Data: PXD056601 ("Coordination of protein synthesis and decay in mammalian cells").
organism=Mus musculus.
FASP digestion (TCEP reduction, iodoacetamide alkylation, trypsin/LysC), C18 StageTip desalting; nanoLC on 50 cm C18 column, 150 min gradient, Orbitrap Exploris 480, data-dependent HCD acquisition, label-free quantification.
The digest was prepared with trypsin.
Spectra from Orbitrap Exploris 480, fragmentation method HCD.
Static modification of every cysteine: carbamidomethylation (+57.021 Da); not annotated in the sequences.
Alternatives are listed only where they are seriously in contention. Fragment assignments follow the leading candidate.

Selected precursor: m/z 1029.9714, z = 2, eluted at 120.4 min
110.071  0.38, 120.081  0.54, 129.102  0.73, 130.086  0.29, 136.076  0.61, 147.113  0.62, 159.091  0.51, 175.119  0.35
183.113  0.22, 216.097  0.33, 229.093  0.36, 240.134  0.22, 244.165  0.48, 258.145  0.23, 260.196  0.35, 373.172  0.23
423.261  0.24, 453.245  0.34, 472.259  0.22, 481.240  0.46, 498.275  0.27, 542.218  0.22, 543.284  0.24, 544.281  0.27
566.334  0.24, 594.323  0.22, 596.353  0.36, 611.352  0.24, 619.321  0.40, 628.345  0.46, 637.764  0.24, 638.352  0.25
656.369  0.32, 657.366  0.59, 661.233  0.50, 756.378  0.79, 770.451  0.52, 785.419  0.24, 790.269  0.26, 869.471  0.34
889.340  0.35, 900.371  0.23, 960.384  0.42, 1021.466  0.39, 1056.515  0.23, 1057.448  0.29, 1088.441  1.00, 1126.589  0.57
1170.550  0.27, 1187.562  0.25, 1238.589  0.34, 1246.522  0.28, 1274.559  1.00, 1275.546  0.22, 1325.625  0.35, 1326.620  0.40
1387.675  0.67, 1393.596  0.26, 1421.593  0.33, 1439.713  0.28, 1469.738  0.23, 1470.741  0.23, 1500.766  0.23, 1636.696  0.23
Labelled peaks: 147.11 y1 +K, 260.20 y2 +L, 423.26 y3 +Y, 638.35 y5 +TN, 785.42 y6 +F, 661.23 b6, 790.27 b7 +E, 889.34 b8 +V, 960.38 b9 +A, 1088.44 b10 +Q, 637.76 b11 2+ +W, 1421.59 b12 +F, 1636.70 b14 +TN, 900.37 b15 2+ +Y, 129.10 y1-H2O, 130.09 y1-NH3, 1393.60 a12, 1021.47 precursor-NH3 2+, 120.08 Imm-F, 136.08 Imm-Y, 159.09 Imm-W
Best match: GRDCGDEVAQWFTNYLK (prob. 0.99)
PTMs: only the fixed ones | Formula: C90H131N25O29S | Monoisotopic mass: 2057.9265 Da | Mass error: +0.8 ppm | Share of listed intensity explained: 36%